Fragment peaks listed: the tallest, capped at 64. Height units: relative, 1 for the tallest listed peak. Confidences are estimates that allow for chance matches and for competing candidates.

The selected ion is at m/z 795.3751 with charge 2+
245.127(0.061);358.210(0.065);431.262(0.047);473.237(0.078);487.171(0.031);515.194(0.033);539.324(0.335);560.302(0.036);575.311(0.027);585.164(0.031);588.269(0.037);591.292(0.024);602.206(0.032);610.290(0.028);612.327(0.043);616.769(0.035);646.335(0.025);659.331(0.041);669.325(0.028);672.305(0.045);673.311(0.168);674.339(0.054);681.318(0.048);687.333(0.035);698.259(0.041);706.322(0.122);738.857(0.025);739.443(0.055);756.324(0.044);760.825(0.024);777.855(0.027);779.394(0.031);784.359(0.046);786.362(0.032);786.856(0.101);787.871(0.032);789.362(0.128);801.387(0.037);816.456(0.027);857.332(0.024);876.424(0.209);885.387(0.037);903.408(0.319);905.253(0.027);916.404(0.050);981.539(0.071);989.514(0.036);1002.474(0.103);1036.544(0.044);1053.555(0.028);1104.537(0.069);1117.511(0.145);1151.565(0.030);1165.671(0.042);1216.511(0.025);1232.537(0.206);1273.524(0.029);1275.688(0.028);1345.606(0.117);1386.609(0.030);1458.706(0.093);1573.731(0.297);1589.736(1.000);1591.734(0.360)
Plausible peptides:
* MLIDDVNDNENIGK - 99%
Modifications: none; Formula: C65H108N18O26S; Theoretical neutral mass: 1588.7403 Da; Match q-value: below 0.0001
Fragment annotation: 245.127 = b2; 358.210 = b3; 431.262 = y4; 473.237 = b4; 560.302 = y5; 588.269 = b5; 616.769 = y11++; 669.325 = b6-H2O; 673.311 = y12++; 674.339 = y6; 687.333 = b6; 784.359 = b7-NH3; 786.362 = p-H2O++; 786.856 = p-NH3++; 789.362 = y7; 801.387 = b7; 885.387 = y8-H2O; 903.408 = y8; 916.404 = b8; 1002.474 = y9; 1117.511 = y10; 1232.537 = y11; 1273.524 = b11; 1345.606 = y12; 1386.609 = b12; 1458.706 = y13; 1589.736 = p
Apparently also in the isolation window: DNQEDLGLDSDEIK, charge 2, m/z 795.85; its peaks: 487.171 = b4; 591.292 = y5; 706.322 = y6; 876.424 = y8; 989.514 = y9; 1104.537 = y10

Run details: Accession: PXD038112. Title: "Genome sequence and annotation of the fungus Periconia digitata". Taxonomy: Periconia digitata. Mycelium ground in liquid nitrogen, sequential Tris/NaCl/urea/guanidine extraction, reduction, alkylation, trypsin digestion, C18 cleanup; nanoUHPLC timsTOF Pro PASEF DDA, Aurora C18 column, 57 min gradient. Sample conditions: strain: Y3 (CNCM I-4278); material: mycelium. Proteins were digested with trypsin. Data were collected on timsTOF Pro.